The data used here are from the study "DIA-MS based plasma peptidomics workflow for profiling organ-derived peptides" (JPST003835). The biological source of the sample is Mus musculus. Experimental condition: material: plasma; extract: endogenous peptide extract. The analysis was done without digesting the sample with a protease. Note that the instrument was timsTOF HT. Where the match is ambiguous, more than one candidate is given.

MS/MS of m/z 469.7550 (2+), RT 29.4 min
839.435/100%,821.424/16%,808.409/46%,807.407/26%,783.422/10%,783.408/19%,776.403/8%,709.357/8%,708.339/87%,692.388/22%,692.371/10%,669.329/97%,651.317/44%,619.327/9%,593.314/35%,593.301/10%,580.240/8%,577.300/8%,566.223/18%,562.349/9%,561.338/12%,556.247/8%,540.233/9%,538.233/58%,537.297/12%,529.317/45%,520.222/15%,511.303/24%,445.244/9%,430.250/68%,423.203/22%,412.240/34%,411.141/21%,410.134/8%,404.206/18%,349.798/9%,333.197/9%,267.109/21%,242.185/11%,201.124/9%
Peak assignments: 242.185 (a3+), 404.206 (b7++), 423.203 (int(KMY)), 430.250 (int(GIKM)), 511.303 (b5-H2O+), 529.317 (b5+), 538.233 (int(KMYD)), 651.317 (y5-H2O+), 669.329 (y5+), 807.407 (b7+), 821.424 (y7-H2O+), 839.435 (y7+)
Candidates: {"VGIKMYDL": 0.99}
Modified residues: none
Calculated monoisotopic mass: 937.4943 Da
Mass error: +1.2 ppm
Bonds covered: 4 of 7
Protein: Glycerol-3-phosphate dehydrogenase, mitochondrial (Gpd2, Q64521)
Protein's organism: Mus musculus
Precursor neutral mass: 937.495 Da